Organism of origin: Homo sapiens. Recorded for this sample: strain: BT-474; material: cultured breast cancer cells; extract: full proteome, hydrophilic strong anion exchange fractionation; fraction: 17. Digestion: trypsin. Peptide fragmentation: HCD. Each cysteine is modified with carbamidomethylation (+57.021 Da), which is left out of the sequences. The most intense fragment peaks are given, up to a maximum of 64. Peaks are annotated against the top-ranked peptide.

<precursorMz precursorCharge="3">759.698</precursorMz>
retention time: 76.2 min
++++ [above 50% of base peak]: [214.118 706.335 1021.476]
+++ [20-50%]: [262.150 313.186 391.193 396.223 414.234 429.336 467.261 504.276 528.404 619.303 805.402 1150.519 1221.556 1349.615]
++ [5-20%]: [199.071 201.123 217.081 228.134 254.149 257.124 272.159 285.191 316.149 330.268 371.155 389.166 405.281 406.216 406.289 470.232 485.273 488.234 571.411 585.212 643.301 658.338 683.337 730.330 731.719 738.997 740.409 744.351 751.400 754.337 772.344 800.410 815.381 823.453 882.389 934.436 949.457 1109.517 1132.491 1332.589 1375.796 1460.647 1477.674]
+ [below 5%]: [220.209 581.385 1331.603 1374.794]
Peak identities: y2 at 262.150, y3 at 391.193, y4 at 504.276, y5 at 619.303, y6 at 706.335, y7 at 805.402, y9 at 1021.476, y10 at 1150.519, y11 at 1221.556, y12 at 1349.615, y13 at 1477.674, b2 at 214.118, b3 at 313.186, b4 at 414.234, b5 at 485.273, b8 at 800.410, y12-18 at 1331.603, y12-17 at 1332.589, y13-17 at 1460.647, y13-18^2 at 730.330, b4-18 at 396.223, b5-18 at 467.261, b7-18 at 683.337, a3 at 285.191, int. SE-18 at 199.071, int. VT at 201.123, int. SE at 217.081, int. VQ at 228.134, int. AVT-18 at 254.149, int. QQ at 257.124, int. AVT at 272.159, int. SEV at 316.149, int. TASE at 389.166
Best hit: (carb)-VAVTASEVQQAESEVSDIESR 99%
Elemental formula: C92H153N27O40 | Theoretical neutral mass: 2276.0768 Da | Species: Homo sapiens | Precursor neutral mass: 2276.072 Da